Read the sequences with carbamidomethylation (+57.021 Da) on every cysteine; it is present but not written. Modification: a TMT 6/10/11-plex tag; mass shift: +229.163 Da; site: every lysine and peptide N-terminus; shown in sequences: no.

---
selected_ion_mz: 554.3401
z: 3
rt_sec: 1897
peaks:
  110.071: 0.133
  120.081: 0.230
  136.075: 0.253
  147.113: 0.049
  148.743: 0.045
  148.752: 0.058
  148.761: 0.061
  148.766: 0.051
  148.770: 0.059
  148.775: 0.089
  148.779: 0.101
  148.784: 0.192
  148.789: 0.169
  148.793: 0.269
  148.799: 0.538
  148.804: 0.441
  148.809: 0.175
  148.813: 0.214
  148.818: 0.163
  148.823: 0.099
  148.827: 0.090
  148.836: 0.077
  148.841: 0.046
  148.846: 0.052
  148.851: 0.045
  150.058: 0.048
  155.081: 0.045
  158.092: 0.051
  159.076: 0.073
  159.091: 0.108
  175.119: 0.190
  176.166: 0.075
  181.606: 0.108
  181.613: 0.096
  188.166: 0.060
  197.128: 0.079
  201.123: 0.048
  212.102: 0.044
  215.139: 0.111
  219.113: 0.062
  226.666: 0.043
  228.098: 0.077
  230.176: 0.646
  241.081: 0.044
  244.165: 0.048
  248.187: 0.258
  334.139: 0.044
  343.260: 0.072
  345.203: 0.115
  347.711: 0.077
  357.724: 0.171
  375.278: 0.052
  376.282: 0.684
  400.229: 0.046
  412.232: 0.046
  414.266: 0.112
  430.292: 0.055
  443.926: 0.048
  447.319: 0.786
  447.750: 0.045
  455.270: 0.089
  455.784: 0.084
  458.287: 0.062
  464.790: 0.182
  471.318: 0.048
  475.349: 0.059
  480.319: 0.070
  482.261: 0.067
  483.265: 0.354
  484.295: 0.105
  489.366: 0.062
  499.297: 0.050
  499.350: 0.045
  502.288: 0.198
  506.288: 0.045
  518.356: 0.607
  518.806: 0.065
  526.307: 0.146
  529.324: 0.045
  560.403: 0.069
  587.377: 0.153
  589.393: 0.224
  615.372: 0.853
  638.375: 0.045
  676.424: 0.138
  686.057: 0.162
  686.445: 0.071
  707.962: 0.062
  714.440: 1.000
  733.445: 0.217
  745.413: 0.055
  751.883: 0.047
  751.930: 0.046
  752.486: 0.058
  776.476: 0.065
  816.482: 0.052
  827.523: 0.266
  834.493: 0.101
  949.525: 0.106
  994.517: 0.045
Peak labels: 376.282 is y_1 +K; 447.319 is y_2 +A; 518.356 is y_3 +A; 589.393 is y_4 +A; 676.424 is y_5 +S; 733.445 is y_6 +G; 834.493 is y_7 +T; 502.288 is b_4; 615.372 is b_5 +I; 714.440 is b_6 +V; 827.523 is b_7 +L; 430.292 is y_2-NH3; 816.482 is y_7-H2O; 587.377 is a_5; 686.445 is a_6
Best candidate: SAGGIVLTGSAAAK - 0.99
Mods: only the fixed ones | Precursor mass error: +3.6 ppm | Explained intensity: 37% | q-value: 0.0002 | Protein: Co-chaperonin GroES (groES, P0A6G1) | Location: 21-34 | Measured neutral mass: 1659.998 Da

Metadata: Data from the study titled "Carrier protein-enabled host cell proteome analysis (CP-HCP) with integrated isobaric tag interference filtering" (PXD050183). Source organism: Escherichia coli. The sample: strain: DH5-alpha; material: cell lysate digest; medium: LB broth. Enzyme: trypsin. Which instrument and fragmentation? Orbitrap Fusion and HCD.